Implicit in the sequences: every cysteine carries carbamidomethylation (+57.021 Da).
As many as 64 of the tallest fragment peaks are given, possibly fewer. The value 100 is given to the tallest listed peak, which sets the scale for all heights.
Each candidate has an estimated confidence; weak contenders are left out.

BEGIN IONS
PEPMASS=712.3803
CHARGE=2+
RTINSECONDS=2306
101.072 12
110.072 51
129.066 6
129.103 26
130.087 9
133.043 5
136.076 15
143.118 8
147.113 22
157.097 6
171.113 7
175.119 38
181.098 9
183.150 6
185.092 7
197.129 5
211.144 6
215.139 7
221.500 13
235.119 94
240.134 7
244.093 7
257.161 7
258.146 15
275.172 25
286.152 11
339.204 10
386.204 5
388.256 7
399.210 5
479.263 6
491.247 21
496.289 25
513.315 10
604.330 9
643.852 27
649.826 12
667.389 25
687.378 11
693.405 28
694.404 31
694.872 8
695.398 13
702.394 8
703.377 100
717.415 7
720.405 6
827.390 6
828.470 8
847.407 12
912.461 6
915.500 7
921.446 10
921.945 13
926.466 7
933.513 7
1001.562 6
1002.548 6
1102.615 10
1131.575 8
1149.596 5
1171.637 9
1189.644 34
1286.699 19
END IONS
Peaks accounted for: 147.113 y1, 275.172 y2, 491.247 y4, 604.330 y5, 717.415 y6, 1001.562 y9, 1102.615 y10, 1189.644 y11, 1286.699 y12, 643.852 y12^2, 235.119 b2, 933.513 b9, 1149.596 b11, 129.103 y1-H2O, 130.087 y1-NH3, 257.161 y2-H2O, 258.146 y2-NH3, 386.204 y3-H2O, 1171.637 y11-H2O, 915.500 b9-H2O, 1131.575 b11-H2O, 703.377 p-H2O^2, 157.097 int. GV, 185.092 int. PS, 101.072 imm. Q, 110.072 imm. H
Best hit: HPSTGVQLLSEQK (prob. 99%)
Monoisotopic mass: 1422.7467 Da | Intensity explained: 57% | Cleavages seen: 9 of 12 | Source protein: GATOR1 complex protein DEPDC5 (DEPDC5, O75140) | Species: Homo sapiens | Neutral mass: 1422.746 Da

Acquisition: The sample was obtained from Homo sapiens. Protein cleavage by trypsin. Note that fragmentation was by HCD.